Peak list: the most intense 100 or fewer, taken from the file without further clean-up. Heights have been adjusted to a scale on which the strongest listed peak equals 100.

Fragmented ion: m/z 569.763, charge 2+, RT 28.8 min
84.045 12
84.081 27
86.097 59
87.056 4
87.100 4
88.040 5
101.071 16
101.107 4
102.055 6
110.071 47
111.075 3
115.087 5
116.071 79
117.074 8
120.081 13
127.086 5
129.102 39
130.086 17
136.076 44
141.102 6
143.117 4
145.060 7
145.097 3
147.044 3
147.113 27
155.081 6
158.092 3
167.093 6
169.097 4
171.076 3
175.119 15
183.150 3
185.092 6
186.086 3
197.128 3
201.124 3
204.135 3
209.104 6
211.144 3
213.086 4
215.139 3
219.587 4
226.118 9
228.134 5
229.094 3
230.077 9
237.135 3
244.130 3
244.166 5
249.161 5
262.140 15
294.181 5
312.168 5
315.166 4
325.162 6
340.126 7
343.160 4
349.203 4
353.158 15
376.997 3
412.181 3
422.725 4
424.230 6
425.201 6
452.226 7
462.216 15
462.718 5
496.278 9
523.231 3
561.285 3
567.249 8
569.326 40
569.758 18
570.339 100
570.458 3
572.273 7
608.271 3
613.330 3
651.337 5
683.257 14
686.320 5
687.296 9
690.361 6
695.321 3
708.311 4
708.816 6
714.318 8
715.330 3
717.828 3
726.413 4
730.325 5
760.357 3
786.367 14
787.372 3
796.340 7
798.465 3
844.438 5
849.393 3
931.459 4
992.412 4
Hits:
1. SGAHVDFYDK [very strong]
Mods: none
Molecular formula: C51H71N13O17
Theoretical neutral mass: 1137.5091 Da
Explained intensity: 38%
Cleavages seen: 8 of 9
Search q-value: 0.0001
Species: Homo sapiens
Precursor neutral mass: 1137.511 Da
Assigned peaks:
imm(K-NH3) 84.081
imm(D) 88.040
imm(K) 101.107
imm(H) 110.071
imm(H)+i 111.075
imm(F) 120.081
y1-H2O 129.102
y1-NH3 130.086
imm(Y) 136.076
b2 145.060
y1 147.113
y2-H2O 244.130
y2 262.140
a4 325.162
b4 353.158
a5 424.230
y3 425.201
b5 452.226
y7^2 462.216
y7^2+i 462.718
b6 567.249
parent^2 569.758
y4 572.273
y5 687.296
b7 714.318
y6 786.367
y6+i 787.372
b9 992.412
Likely co-fragmented peptide: DGGLIC[+57.0215]TSC[+57.0215]R (2+), giving y1 175.119, b3 230.077, b4 343.160, y4 523.231, y5 683.257, y6 796.340

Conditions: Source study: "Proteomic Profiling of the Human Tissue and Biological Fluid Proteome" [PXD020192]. The origin of the sample is Homo sapiens. Conditions of this sample: material: medulla oblongata; clinical group: normal. The sample was digested using trypsin. The measurements used Q Exactive HF as the mass spectrometer and HCD for fragmentation.